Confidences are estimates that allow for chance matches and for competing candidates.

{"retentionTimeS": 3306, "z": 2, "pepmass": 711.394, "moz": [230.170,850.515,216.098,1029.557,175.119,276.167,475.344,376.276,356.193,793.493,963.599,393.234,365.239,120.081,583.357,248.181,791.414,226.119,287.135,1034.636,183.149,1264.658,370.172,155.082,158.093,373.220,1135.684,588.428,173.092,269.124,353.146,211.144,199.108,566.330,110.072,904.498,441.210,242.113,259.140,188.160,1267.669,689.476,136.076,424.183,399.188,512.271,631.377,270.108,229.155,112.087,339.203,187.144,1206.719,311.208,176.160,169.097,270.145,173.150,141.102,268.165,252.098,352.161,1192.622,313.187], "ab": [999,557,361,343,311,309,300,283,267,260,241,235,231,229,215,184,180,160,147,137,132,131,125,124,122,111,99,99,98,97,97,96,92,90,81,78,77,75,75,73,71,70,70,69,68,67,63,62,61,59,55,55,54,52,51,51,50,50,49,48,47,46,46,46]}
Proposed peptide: (+229.16)-YPATELLETR
Estimated confidence: secure
Competing matches: n/a
Modifications: a TMT 6/10/11-plex tag on the N-terminus
Elemental formula: C61[13C]4H105N14[15N]O20
Calculated mass: 1420.7765 Da
Explained intensity: 35%
Cleavages seen: 5 of 9
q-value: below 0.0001
Source protein: Nitroreductase (Synpcc7942_1659, Q31MN0)
Position in protein: 206-215
Taxon: Synechococcus elongatus
Order not shown by the fragments: P2-E5, L7-E8
Assignments:
230.170 cleaved tag
1029.557 y9
175.119 y1
276.167 y2
393.234 b1
365.239 a1
791.414 b5
158.093 y1-17
904.498 b6
259.140 y2-17
136.076 immonium Y
399.188 internal PATE
512.271 internal PATEL
631.377 y5
112.087 immonium R-17
270.145 internal PAT

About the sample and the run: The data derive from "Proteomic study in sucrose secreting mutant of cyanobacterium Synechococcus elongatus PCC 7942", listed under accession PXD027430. Derived from Synechococcus elongatus PCC 7942 = FACHB-805. Experimental condition: strain: PCC 7942. enzyme=trypsin. The peptides were measured on Q Exactive HF.